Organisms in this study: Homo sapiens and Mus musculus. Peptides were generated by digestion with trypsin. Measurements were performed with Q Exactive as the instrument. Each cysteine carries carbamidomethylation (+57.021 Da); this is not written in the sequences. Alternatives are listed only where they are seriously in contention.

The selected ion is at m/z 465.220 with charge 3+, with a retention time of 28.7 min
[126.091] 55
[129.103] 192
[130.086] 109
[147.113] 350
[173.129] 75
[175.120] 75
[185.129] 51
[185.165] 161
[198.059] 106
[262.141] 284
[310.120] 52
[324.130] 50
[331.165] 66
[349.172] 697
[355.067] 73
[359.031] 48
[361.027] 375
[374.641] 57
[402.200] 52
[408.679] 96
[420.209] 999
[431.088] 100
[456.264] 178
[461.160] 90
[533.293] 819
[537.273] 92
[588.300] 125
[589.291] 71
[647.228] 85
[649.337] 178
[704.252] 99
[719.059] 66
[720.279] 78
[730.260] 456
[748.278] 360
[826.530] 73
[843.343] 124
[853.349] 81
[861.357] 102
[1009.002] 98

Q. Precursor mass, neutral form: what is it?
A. Evaluating 3 × (m/z − 1.00728) gives 1392.638 Da.

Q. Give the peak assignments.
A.
y4 420.209
y5 533.293
y3 349.172
b6-H2O 730.260
b6 748.278
y1 147.113
y2 262.141
y1-H2O 129.103
b7-H2O 843.343
y1-NH3 130.086
b7 861.357
b3 461.160
b5 647.228
a6 720.279
y3-H2O 331.165
b6^2 374.641
y4-H2O 402.200
LA internal 185.129
HGE internal 324.130

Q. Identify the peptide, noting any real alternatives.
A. CYHGETLLASDK
Confidence in the match: confident, 99%

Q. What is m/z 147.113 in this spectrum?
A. At m/z 147.113: y1, corresponding to the last residue (K), charge 1+.

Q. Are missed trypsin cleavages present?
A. The peptide contains none.